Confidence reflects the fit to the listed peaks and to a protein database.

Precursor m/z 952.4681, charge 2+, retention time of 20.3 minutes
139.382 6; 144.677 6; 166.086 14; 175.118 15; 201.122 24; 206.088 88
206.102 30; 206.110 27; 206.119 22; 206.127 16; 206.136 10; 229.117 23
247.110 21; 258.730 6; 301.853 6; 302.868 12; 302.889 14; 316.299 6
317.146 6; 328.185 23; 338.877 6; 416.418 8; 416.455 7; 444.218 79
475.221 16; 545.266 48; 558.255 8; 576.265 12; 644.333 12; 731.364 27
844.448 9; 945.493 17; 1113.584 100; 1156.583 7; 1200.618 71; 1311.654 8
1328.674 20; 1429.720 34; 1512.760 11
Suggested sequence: DIVM[Oxidation]TQSPATLSVTPGDR, probability 99%
Modifications: oxidation on M4
Chemical formula: C79H134N22O30S
Precursor mass error: -7.4 ppm
Intensity explained: 67%
Bonds covered: 13 of 17
Measured neutral mass: 1902.922 Da
Marked peaks: 1113.58 (y11), 444.22 (y4), 1200.62 (y12), 545.27 (y5), 1429.72 (y14), 731.36 (y7), 201.12 (a2), 229.12 (b2), 328.19 (b3), 247.11 (int VM[Oxidation]), 1328.67 (y13), 945.49 (y9), 475.22 (b4), 175.12 (y1), 576.27 (b5), 644.33 (y6), 1512.76 (y15-64), 844.45 (y8), 1311.65 (y13-17), 558.26 (b5-18), 317.15 (int TQS)

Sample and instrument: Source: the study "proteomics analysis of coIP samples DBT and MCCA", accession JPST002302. Taxon: Mus musculus. Experimental condition: genotype: wild type; treatment: anti-DBT antibody pull-down. The protease here was trypsin. Spectra were acquired by HCD fragmentation; the instrument was Q Exactive.